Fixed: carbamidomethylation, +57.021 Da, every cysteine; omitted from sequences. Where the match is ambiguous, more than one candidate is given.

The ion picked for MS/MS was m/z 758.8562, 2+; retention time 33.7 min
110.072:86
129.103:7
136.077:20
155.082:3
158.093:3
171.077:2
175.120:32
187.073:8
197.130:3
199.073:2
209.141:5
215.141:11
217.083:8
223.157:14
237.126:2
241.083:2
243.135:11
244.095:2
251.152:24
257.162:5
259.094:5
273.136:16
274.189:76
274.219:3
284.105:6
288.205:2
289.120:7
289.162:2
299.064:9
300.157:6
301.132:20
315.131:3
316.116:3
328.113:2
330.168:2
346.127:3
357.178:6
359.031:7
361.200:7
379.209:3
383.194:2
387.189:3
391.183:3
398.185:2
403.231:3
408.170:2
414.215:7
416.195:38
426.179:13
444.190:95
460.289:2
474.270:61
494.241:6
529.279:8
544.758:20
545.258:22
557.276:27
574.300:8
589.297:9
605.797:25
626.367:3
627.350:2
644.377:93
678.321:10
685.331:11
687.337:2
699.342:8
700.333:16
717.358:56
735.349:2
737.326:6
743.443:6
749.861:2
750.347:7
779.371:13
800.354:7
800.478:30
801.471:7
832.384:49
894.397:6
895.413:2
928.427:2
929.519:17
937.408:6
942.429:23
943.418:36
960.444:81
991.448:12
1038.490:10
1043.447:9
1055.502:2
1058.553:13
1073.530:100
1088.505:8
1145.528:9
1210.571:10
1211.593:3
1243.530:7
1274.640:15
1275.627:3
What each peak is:
175.12  y1
274.19  y2
403.23  y3
474.27  y4
589.30  y5
717.36  y6
832.38  y7
960.44  y8
1073.53  y9
605.80  y10^2
444.19  b3
557.28  b4
685.33  b5
800.35  b6
928.43  b7
1043.45  b8
1243.53  b10
158.09  y1-NH3
257.16  y2-NH3
699.34  y6-H2O
700.33  y6-NH3
942.43  y8-H2O
943.42  y8-NH3
678.32  y11-H2O^2
289.12  b2-H2O
426.18  b3-H2O
416.20  a3
529.28  a4
749.86  p-H2O^2
750.35  p-NH3^2
187.07  internal-DA
223.16  internal-HL-CO
244.10  internal-QD
251.15  internal-HL
273.14  internal-YH-CO
300.16  internal-AEV
301.13  internal-YH
315.13  internal-QDA
316.12  internal-DAE
357.18  internal-LQD
379.21  internal-HLQ
414.22  internal-YHL
494.24  internal-HLQD
110.07  imm. H
136.08  imm. Y
Top hit: [Acetyl]-TYHLQDQDAEVR (0.99)
Modified residues: acetylation on the N-terminus; Elemental formula: C64H97N19O24; Calculated monoisotopic mass: 1515.6954 Da; Mass error: +1.6 ppm; Intensity explained: 70%; Backbone bonds with an ion: 10 of 11; Measured neutral mass: 1515.698 Da; Order not fixed by the main ion series: T1-Y2

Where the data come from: Biological source: Homo sapiens. Protease used: trypsin. Note that fragmentation was by HCD.